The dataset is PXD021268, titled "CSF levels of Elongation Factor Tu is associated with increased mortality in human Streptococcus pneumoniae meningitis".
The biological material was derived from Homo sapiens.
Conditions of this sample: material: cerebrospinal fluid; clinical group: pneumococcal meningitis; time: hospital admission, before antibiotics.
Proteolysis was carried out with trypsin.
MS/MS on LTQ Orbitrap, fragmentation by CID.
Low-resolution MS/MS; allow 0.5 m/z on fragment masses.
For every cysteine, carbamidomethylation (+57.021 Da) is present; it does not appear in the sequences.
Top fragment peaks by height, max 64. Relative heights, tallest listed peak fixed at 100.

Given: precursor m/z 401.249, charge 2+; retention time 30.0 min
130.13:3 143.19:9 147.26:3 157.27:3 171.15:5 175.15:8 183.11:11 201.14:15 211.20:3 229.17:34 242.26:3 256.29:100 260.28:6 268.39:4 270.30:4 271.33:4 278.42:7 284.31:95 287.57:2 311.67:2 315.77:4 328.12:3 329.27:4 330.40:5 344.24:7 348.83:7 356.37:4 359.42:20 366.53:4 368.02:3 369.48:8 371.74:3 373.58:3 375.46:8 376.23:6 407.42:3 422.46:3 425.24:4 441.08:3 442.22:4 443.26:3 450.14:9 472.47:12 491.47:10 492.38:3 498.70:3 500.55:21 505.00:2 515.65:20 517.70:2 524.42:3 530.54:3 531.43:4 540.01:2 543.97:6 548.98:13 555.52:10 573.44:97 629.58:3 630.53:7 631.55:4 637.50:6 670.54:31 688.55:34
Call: LDTLVLK, very high
Explained intensity: 33%
Backbone bonds with an ion: 6 of 6
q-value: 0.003
Taxon: Homo sapiens
Observed mass: 800.483 Da
Peptide ends: one end was not made by the enzyme
Stretches of unproven order: none
Labelled peaks: y1 at 147.26, y2 at 260.28, y3 at 359.42, y4 at 472.47, y5 at 573.44, y6 at 688.55, b2 at 229.17, y2-H2O at 242.26, y5-H2O at 555.52, b2-H2O at 211.20, b5-H2O at 524.42, b6-H2O at 637.50, a2 at 201.14